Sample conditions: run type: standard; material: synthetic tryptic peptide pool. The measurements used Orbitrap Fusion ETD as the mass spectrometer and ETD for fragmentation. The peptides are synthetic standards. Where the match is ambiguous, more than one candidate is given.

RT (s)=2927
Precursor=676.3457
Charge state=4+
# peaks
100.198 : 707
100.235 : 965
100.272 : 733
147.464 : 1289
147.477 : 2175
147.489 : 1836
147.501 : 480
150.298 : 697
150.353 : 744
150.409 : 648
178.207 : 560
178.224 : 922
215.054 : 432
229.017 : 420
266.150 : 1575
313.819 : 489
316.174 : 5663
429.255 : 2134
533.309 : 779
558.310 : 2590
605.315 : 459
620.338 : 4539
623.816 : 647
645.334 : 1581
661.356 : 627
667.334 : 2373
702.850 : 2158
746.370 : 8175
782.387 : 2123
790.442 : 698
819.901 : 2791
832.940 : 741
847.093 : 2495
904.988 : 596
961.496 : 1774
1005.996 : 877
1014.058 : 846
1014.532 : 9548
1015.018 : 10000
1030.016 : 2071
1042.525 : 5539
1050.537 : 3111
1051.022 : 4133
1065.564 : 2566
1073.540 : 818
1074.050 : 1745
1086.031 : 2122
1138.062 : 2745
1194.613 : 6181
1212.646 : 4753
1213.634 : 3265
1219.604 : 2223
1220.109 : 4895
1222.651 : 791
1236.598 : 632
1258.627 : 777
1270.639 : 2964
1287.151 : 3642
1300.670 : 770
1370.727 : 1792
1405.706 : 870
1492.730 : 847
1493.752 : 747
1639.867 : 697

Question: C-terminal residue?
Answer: K (lysine).

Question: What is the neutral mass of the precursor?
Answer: 2701.354 Da [(m/z − 1.00728) × 4].

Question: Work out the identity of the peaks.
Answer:
* 266.150 = c2+
* 316.174 = z3+
* 429.255 = z4+
* 533.309 = c5+
* 558.310 = z5+
* 620.338 = c6+
* 623.816 = z11++
* 645.334 = z6+
* 667.334 = z12++
* 702.850 = z13++
* 746.370 = z14++
* 782.387 = z7+
* 790.442 = c8+
* 819.901 = z15++
* 847.093 = z24+++
* 961.496 = c18++
* 1030.016 = c19++
* 1042.525 = z19++
* 1065.564 = c10+
* 1073.540 = c20++
* 1074.050 = c20++ iso1
* 1086.031 = z20++
* 1138.062 = c21++
* 1194.613 = c22++
* 1212.646 = c11+
* 1219.604 = z23++
* 1220.109 = z23++ iso1
* 1258.627 = c23++
* 1287.151 = c24++
* 1370.727 = c13+
* 1405.706 = z13+H+
* 1492.730 = z14+H+

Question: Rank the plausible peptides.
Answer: FTAPVSGIFQFSASLHVDHSELQGK
Posterior probability: 0.99